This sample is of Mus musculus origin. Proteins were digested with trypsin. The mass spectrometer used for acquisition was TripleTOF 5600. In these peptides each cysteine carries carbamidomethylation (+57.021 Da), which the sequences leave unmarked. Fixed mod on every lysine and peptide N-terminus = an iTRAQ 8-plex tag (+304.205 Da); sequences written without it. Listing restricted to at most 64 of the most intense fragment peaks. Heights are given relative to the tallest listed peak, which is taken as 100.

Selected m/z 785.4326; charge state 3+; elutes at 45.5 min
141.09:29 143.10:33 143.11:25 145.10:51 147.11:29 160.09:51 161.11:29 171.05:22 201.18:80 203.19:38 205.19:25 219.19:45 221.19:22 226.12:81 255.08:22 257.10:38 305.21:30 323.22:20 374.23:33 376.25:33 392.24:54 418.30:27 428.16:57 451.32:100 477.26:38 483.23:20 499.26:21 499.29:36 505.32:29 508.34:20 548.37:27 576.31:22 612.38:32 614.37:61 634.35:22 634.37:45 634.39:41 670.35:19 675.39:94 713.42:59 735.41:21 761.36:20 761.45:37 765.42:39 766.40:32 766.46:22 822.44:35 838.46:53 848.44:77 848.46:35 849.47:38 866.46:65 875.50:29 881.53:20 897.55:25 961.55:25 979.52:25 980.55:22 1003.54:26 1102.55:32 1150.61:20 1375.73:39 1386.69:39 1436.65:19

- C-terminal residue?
  Lysine (K)

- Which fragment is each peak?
  392.24,b1
451.32,y1
505.32,b2
614.37,y2
634.37,b3
761.45,y3
765.42,b4
838.46,a5
848.46,b5-18
866.46,b5
875.50,y4
961.55,b6-18
1003.54,y5
1150.61,y6
1375.73,y8

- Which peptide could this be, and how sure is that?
    SIEMTIPQFQNFYK (confidence 0.90)

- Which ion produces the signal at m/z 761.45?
  You are looking at y3 at m/z 761.45, which corresponds to the last 3 residues (FYK), charge 1+.

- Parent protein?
  COMM domain-containing protein 6 (Commd6, Q3V4B5), residues 62 to 75.